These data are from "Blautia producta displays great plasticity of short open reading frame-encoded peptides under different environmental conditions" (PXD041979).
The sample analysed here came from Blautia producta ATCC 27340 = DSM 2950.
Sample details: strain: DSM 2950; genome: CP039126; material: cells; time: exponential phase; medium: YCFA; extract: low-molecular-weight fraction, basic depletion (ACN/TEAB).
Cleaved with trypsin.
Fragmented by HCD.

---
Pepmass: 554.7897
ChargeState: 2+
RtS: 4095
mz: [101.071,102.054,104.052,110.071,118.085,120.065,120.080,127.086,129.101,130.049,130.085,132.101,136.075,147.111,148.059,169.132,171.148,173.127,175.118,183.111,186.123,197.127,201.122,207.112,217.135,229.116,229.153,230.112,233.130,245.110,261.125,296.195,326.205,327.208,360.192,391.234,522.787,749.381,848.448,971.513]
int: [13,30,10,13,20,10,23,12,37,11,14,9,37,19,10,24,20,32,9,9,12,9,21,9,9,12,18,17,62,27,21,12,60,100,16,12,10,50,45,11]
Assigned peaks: E immonium at 102.054, M immonium at 104.052, y1-18 at 129.101, y1-17 at 130.085, y1 at 147.111, b2-64 at 197.127, internal SAA at 230.112, a2 at 233.130, b2 at 261.125, b3-64 at 296.195, b3 at 360.192, y3 at 391.234, precursor-64(2+) at 522.787, y7 at 749.381, y8 at 848.448
Peptide: M(+15.99)LVSAAEMLK
Est. probability: 90%
Mods: oxidation on M1 | Precursor error: -1.8 ppm | Matched intensity: 41% | Bonds covered: 4 of 9 | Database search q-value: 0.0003 | Protein match: Fructose-bisphosphate aldolase (fba_4, A0ABZ0U9V9) | Neutral mass: 1107.565 Da | Residues the ladder does not order: M1-L2, S4-E7, M8-L9